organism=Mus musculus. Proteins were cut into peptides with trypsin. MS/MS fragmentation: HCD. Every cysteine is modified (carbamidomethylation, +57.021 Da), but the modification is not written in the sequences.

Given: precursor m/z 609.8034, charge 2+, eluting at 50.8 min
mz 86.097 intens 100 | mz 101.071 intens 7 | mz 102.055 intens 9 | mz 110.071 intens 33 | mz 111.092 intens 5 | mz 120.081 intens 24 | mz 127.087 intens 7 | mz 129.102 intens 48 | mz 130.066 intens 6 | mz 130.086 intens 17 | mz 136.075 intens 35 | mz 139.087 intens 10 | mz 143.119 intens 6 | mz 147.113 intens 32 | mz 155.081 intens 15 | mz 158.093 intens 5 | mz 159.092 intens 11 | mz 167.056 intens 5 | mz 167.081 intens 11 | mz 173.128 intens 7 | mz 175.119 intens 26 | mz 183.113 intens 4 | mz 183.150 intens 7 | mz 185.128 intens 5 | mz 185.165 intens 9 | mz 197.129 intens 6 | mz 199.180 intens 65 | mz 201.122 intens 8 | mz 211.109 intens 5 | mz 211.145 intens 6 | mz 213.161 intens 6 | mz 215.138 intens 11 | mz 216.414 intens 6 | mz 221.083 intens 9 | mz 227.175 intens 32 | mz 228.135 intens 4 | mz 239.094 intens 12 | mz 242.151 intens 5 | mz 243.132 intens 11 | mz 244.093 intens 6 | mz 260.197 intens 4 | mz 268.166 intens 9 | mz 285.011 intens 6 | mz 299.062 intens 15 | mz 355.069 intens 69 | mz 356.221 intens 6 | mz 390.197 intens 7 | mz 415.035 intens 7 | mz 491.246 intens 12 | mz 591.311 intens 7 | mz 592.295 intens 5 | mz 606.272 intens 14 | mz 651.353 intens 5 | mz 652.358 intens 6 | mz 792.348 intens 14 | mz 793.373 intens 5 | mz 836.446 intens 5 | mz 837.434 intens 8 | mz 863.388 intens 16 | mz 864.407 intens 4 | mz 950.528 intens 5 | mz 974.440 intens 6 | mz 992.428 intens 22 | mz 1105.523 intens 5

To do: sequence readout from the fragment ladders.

The uncharged mass of the precursor at m/z 609.8034 (2+) is 1217.592 Da.

We read the y series from the C-terminus, starting from water plus a proton (19.018):
y1 147.113: +128.095 = K
y3 390.197: +243.084 = a gap that may be D + Q, or E + N, or G + W (this step gives no order)
y4 491.246: +101.049 = T
y5 606.272: +115.026 = D
y6 792.348: +186.076 = W
y7 863.388: +71.040 = A
y8 992.428: +129.040 = E
y9 1105.523: +113.095 = L/I
MH+ exceeds the last y ion by 113.08, corresponding to L/I

The b series is read from the N-terminus and starts from a proton (1.007):
b2 227.175: +226.168 = a mass that would fit L/I + L/I
b3 356.221: +129.046 = E

Result: LLEAWDT<243.084>K, incomplete where a mass is shown. L is written for L/I.

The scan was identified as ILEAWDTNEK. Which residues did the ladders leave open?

NE weighs 243.086, for the gap of 243.084.
Its calculated mass is 1217.593 Da, and the precursor gives 1217.592.

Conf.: 0.99
Fragment assignments:
imm L/I	86.10
imm E	102.06
y1-H2O+	129.10
y1-NH3+	130.09
y1+	147.11
imm W	159.09
a2+	199.18
internal-LE-CO	215.14
b2+	227.18
internal-LE	243.13
internal-NE	244.09
b3+	356.22
y3+	390.20
y4+	491.25
y5+	606.27
y6+	792.35
y7+	863.39
y8+	992.43
y9+	1105.52